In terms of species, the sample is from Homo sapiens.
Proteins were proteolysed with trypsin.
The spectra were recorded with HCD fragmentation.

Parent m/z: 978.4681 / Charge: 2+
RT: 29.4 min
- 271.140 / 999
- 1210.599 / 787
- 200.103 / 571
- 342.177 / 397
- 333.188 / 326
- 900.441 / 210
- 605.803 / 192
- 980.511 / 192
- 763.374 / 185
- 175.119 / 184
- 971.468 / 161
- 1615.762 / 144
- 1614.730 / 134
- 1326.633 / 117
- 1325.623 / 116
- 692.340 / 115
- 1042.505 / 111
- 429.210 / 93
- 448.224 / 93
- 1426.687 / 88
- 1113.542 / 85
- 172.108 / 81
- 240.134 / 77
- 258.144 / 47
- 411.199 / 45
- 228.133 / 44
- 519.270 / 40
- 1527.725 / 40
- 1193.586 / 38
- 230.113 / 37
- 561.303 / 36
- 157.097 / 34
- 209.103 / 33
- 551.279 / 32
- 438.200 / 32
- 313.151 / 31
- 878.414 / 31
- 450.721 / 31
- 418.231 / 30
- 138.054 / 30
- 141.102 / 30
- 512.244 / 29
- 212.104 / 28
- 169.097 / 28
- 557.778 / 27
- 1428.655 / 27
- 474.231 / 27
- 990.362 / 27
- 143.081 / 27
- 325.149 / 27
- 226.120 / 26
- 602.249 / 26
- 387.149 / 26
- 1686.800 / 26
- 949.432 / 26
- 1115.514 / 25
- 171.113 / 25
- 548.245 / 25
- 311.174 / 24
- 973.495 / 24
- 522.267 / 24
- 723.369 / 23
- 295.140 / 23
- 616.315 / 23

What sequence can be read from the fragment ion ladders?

The precursor is at m/z 978.4681, its charge is 2+, and its neutral mass is 1954.922 Da.

y series (read from the C-terminus; start 19.018, water plus a proton):
y1 175.119: +156.101 = R
y3 333.188: +158.069 = a gap, perhaps A + S, or G + T
y5 561.303: +228.115 = a gap, perhaps D + L/I, or E + V
y6 692.340: +131.037 = M
y7 763.374: +71.034 = A
y8 900.441: +137.067 = H
y9 971.468: +71.027 = A
y10 1042.505: +71.037 = A
y11 1113.542: +71.037 = A
y12 1210.599: +97.057 = P
y13 1325.623: +115.024 = D
y14 1426.687: +101.064 = T
y15 1527.725: +101.038 = T
Step from the last y ion to MH+: 428.20 = a gap of unknown composition

b series (read from the N-terminus; start 1.007, a proton):
b2 200.103: +199.096 = a gap, perhaps A + Q
b3 271.140: +71.037 = A
b4 342.177: +71.037 = A
b5 429.210: +87.033 = S

So far the sequence reads <199.096>AASTTDPAAAHAM<228.115><158.069>R, with masses in place of the unread parts.

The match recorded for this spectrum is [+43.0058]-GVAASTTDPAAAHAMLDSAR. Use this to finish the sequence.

The gap of 199.096 is [+43.0058]-GV, calculated 199.096.
The gap of 228.115 is LD, calculated 228.111.
The gap of 158.069 is SA, calculated 158.069.
The whole peptide comes to 1954.917 Da, against 1954.922 measured.

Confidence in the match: 99%
Explained peaks: 141.102: int. PA-CO, 143.081: int. AA, 169.097: int. PA, 171.113: int. VA, 172.108: a2, 175.119: y1, 200.103: b2, 209.103: int. AH, 212.104: int. AAS-H2O, 230.113: int. AAS, 240.134: int. PAA, 271.140: b3, 311.174: int. PAAA, 333.188: y3, 342.177: b4, 411.199: b5-H2O, 429.210: b5, 512.244: b6-H2O, 519.270: int. PAAAHA, 561.303: y5, 605.803: y12++, 692.340: y6, 763.374: y7, 900.441: y8, 971.468: y9, 1042.505: y10, 1113.542: y11, 1193.586: y12-NH3, 1210.599: y12, 1325.623: y13, 1326.633: y13 M+1, 1426.687: y14, 1527.725: y15